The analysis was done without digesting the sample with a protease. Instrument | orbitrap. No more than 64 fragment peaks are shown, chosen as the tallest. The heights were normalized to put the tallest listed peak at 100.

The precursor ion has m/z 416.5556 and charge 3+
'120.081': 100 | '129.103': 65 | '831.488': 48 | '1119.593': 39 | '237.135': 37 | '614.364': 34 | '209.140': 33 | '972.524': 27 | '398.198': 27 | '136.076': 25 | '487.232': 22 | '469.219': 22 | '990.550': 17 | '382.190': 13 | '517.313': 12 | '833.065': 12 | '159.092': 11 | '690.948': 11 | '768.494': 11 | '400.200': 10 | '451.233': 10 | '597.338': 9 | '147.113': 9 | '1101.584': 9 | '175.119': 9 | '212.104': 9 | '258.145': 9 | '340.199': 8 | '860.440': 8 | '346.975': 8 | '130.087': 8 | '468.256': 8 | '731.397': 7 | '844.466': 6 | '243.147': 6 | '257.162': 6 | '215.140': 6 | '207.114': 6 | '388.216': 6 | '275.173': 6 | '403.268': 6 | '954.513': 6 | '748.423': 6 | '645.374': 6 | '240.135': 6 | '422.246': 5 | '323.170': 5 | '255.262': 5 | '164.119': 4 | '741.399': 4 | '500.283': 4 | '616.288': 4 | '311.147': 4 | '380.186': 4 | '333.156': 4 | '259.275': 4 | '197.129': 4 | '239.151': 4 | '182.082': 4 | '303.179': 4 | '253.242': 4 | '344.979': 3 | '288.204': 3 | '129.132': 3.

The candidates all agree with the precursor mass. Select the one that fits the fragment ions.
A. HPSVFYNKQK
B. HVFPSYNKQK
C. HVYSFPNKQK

C. Ion matches (b and y): 4 for A, 5 for B and 8 for C.

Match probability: 99%
What each peak is:
120.081  Imm-F
129.103  y1-H2O
130.087  y1-NH3
136.076  Imm-Y
147.113  y1
209.140  a2
212.104  internal PN
237.135  b2
243.147  internal NK
257.162  y2-H2O
258.145  y2-NH3
275.173  y2
340.199  internal PNK
382.190  b3-H2O
400.200  b3
403.268  y3
468.256  internal PNKQ
469.219  b4-H2O
487.232  b4
500.283  y4-NH3
517.313  y4
597.338  y5-NH3
614.364  y5
616.288  b5-H2O